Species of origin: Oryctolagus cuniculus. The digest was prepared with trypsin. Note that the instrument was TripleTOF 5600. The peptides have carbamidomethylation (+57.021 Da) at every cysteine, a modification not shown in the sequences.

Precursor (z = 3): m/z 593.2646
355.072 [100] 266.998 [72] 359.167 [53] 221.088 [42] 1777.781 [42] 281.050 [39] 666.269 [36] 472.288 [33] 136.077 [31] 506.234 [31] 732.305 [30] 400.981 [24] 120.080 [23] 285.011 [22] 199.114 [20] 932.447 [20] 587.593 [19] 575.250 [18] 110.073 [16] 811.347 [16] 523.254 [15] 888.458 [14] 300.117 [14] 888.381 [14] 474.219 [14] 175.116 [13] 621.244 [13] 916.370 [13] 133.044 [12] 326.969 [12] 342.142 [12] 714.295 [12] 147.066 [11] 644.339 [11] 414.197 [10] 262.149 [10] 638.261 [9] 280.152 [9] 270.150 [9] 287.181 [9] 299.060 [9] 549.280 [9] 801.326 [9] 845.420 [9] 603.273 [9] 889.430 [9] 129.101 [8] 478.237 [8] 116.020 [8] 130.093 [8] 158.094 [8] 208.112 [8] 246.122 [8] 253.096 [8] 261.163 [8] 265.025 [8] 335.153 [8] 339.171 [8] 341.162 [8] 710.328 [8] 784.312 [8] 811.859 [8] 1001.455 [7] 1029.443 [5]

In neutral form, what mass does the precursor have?
The m/z less the proton mass (1.00728), all multiplied by 3, is 1776.772 Da.

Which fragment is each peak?
imm F = 120.080, imm C(cam) = 133.044, imm Y = 136.077, y1-NH3 = 158.094, y1 = 175.116, b3-H2O = 341.162, b3-NH3 = 342.142, b3 = 359.167, y3-NH3 = 474.219, a4 = 478.237, b4 = 506.234, prec-NH3^3+ = 587.593, y4-NH3 = 603.273, b5 = 666.269, y5-NH3 = 732.305, y12^2+ = 811.347, b7 = 916.370, a8 = 1001.455, b8 = 1029.443, prec = 1777.781

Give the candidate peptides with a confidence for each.
- RSDFCYSIEECRR, 99%

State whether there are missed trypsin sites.
2 left uncut: after R1 and R12.

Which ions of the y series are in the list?
y1 and y12.

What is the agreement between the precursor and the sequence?
Theoretical m/z 593.2630; mass error +2.7 ppm.

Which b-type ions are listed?
b3, b4, b5, b7 and b8.